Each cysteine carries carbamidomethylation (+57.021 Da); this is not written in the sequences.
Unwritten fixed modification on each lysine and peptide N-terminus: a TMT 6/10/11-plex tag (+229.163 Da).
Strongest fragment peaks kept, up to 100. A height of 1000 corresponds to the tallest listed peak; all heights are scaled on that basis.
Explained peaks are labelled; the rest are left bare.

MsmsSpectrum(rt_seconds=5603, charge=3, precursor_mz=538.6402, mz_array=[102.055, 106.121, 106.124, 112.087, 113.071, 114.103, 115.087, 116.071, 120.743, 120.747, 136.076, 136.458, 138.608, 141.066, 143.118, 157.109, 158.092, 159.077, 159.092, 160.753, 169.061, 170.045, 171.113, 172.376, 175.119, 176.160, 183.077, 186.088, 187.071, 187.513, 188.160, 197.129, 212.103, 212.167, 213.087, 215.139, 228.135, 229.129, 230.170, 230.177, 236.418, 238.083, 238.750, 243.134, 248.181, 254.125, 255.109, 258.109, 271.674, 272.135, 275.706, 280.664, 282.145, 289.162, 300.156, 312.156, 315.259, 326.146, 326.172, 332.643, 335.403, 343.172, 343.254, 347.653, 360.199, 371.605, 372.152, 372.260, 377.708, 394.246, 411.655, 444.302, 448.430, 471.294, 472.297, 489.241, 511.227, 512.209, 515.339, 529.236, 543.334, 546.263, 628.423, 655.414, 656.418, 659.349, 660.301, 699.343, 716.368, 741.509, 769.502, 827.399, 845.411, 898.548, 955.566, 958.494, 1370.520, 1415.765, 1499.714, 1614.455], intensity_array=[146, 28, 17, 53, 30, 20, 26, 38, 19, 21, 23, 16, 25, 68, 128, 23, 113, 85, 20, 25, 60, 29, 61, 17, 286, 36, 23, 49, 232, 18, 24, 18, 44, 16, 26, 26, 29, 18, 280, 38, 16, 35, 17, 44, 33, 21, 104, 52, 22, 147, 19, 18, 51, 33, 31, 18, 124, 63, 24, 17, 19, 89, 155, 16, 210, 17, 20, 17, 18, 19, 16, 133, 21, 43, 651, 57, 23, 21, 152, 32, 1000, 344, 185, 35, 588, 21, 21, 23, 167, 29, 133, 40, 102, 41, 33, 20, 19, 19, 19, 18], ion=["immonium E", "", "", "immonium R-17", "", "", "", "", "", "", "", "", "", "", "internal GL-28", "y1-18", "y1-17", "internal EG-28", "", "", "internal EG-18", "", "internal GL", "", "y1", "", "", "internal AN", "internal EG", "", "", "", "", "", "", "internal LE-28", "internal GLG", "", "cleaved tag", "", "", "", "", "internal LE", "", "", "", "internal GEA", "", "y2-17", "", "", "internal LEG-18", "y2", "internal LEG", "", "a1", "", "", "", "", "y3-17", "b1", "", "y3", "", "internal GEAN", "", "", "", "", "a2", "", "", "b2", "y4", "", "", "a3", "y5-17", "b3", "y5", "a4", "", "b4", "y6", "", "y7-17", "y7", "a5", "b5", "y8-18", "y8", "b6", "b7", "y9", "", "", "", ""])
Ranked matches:
#1 IEALLEGLGEANR	0.99
Modifications: only the fixed ones | Monoisotopic mass: 1612.8987 Da | Mass error: +0.0 ppm | Backbone bonds with an ion: 12 of 12 | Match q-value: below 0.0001 | Protein match: LD07728p (Dmel\CG6683, Q9VSL0) | Location: 156-168 | Organism: Drosophila melanogaster | Neutral mass: 1612.899 Da | Residues the ladder does not order: none

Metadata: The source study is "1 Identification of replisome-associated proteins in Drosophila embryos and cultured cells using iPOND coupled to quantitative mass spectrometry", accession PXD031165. Sampled organism(s): Drosophila melanogaster. iPOND (isolation of proteins on nascent DNA) coupled to TMT quantitative proteomics was used to identify replication fork-associated proteins in post-MZT Drosophila embryos and cultured S2 cells. EdU pulse-labelled samples were compared with thymidine chase controls across biological replicates multiplexed in one TMT experiment per system. The sample: material: whole embryos; time: 3-5 h after egg laying (post-MZT); extract: iPOND streptavidin pull-down of EdU-labelled nascent chromatin; multiplexed conditions: EdU pulse and thymidine chase replicates. Peptides were produced with trypsin as the protease. Peptides were fragmented with HCD.